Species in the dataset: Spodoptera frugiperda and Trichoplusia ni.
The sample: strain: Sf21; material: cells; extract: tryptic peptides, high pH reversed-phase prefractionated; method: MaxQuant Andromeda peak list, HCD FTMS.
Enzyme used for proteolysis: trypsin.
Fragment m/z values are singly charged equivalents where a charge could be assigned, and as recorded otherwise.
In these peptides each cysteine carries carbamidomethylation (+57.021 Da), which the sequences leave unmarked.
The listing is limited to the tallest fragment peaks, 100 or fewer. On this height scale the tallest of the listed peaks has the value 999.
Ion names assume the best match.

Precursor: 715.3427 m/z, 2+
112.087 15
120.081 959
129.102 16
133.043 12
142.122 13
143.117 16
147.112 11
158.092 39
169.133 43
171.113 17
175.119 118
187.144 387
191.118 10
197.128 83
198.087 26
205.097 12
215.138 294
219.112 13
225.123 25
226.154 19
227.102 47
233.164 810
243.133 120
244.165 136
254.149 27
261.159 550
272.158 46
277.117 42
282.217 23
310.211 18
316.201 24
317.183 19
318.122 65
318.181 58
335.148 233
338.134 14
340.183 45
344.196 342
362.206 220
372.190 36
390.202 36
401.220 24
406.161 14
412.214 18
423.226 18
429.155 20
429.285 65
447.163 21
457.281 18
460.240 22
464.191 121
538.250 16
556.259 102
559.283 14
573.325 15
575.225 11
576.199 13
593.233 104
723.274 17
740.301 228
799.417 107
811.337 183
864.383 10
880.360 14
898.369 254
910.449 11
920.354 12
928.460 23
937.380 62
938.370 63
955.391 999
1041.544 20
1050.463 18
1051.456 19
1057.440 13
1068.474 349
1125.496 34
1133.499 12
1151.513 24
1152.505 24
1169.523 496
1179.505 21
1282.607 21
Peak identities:
ion	m/z
Imm-R-NH3	112.09
Imm-F	120.08
Imm-C(cam)	133.04
internal-LG-CO	143.12
y_1-NH3	158.09
internal-LG	171.11
y_1	175.12
internal-LT-CO	187.14
internal-AF-CO	191.12
internal-LT-H2O	197.13
internal-LT	215.14
internal-AF	219.11
a_2	233.16
internal-TLG-H2O	254.15
b_2	261.16
internal-TLG	272.16
internal-FE	277.12
y_2-NH3	318.12
y_2	335.15
b_3-H2O	344.20
b_3	362.21
internal-FEE	406.16
y_3-NH3	447.16
b_4-H2O	457.28
y_3	464.19
y_4-H2O	575.23
y_4	593.23
y_5-NH3	723.27
y_5	740.30
y_6	811.34
y_7-H2O	880.36
y_7	898.37
y_8-H2O	937.38
y_8-NH3	938.37
y_8	955.39
y_9-H2O	1050.46
y_9-NH3	1051.46
y_9	1068.47
y_10-H2O	1151.51
y_10-NH3	1152.51
y_10	1169.52
y_11	1282.61
Putative IDs:
#1 FLTLGSAFEECR	99%
Molecular formula: C63H96N16O20S | Explained intensity: 85%